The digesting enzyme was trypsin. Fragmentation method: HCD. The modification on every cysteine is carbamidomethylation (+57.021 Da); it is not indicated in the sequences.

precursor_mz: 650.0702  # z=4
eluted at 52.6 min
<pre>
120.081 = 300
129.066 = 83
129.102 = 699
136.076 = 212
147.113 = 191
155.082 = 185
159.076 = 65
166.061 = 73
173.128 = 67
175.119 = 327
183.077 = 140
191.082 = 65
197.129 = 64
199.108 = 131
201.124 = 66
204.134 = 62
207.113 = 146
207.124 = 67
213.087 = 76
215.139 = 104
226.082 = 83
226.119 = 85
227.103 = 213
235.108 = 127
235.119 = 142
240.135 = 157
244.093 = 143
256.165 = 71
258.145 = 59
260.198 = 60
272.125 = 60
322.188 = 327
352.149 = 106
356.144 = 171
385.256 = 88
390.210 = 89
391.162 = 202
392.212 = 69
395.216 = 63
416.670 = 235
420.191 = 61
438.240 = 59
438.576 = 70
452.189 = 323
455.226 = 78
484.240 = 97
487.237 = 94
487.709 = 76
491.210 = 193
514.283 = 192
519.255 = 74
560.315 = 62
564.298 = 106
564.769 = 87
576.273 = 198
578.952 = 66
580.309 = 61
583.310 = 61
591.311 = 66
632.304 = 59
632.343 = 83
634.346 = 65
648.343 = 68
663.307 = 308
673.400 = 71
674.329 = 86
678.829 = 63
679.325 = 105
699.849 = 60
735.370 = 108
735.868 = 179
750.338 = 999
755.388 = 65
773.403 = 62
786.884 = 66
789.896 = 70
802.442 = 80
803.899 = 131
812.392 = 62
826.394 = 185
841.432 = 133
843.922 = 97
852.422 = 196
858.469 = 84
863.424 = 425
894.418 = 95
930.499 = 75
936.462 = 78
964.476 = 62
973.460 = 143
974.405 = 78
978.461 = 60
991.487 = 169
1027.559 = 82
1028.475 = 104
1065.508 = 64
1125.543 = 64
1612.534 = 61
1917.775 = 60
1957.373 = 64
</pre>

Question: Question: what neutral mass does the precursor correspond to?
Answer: First m/z − 1.00728, then × 4: 2596.252 Da.

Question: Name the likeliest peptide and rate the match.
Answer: (-17.03)-QAEPEEKVPHLIDHQISSGENTR 0.99

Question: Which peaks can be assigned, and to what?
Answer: a2 = 155.082, y1 = 175.119, b2 = 183.077, int(EPE) = 356.144, y3 = 390.210, b4-H2O = 391.162, int(PEEK) = 484.240, b9-H2O^2+ = 487.237, y4 = 519.255, b10^2+ = 564.769, y5 = 576.273, b15^3+ = 578.952, int(PEEKV) = 583.310, y6 = 663.307, y12^2+ = 678.829, y12^2+ iso1 = 679.325, b13^2+ = 735.370, b13^2+ iso1 = 735.868, y7 = 750.338, b14^2+ = 803.899, y15-NH3^2+ = 843.922, y15^2+ = 852.422, y8 = 863.424, b8 = 894.418, b9-H2O = 973.460, b9 = 991.487

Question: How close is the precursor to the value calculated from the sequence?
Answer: The deviation from the calculated m/z of 650.0702 is 0.0 ppm.

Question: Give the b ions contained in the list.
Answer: b2, b8, b9, b10, b13, b14 and b15.